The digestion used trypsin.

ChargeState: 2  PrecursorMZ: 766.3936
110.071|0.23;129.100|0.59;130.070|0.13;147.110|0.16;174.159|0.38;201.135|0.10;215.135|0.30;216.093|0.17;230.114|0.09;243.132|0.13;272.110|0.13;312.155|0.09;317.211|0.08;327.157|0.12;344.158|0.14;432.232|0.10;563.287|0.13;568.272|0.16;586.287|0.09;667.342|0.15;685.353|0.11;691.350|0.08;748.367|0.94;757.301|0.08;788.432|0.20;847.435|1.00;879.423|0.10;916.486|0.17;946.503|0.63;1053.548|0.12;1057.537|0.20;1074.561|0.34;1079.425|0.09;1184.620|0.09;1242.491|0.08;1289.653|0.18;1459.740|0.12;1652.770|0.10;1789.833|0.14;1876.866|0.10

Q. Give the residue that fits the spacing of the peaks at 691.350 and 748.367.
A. With a residue mass of 57.021, glycine (G) matches the gap of 57.017.

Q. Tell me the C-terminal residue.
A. Lysine, written K.

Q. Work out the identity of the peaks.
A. b2 = 243.132, b3-H2O = 312.155, int. SQQ = 344.158, y5 = 563.287, b5-H2O = 568.272, b5 = 586.287, b6-H2O = 667.342, b6 = 685.353, y6 = 691.350, y7 = 748.367, y8 = 847.435, y9 = 946.503, y10-NH3 = 1057.537, y10 = 1074.561, y11-H2O = 1184.620, y12 = 1289.653

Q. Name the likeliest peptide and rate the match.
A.
  ELSQQVVGQMDAVK - near certain, 99%